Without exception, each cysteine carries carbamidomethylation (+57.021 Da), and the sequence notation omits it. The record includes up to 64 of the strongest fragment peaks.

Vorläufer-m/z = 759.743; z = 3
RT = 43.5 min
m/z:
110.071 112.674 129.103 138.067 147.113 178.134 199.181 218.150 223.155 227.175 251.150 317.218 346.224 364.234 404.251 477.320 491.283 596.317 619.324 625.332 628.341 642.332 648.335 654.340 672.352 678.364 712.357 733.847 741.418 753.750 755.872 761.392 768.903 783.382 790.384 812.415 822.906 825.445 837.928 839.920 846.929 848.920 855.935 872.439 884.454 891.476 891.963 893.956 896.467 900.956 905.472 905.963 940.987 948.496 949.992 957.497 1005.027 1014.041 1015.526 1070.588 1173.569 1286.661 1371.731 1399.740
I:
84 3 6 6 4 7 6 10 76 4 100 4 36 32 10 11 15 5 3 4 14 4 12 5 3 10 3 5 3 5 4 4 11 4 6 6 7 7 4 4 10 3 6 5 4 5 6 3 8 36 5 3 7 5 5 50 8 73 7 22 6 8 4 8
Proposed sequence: HLIIGVSSDRGLCGAIHSSVAK 0.99
PTMs: only the fixed ones | Molecular formula: C97H165N31O30S | Calculated mass: 2276.2059 Da | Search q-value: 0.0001 | Measured neutral mass: 2276.207 Da | Order not fixed by the main ion series: S7-D9, R10-A15
Fragment matches: y1 (147.11), y2 (218.15), y3 (317.22), y4 (404.25), y5 (491.28), y6 (628.34), y7 (741.42), y13²⁺ (678.36), y16²⁺ (822.91), y17²⁺ (872.44), y18²⁺ (900.96), y19²⁺ (957.50), y20²⁺ (1014.04), y21²⁺ (1070.59), b2 (251.15), b3 (364.23), b4 (477.32), b15²⁺ (768.90), b16²⁺ (825.45), y1-H2O (129.10), y19-H2O²⁺ (948.50), y20-H2O²⁺ (1005.03), b3-H2O (346.22), a2 (223.16), internal LI-CO (199.18), internal LI (227.18), imm. H (110.07)

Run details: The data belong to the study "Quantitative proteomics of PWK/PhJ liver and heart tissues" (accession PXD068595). Sample organism: Mus musculus. Conditions of this sample: strain: PWK/PhJ; material: heart. Protease: trypsin. Fragmentation was carried out by HCD, with Orbitrap Exploris 480 as the instrument.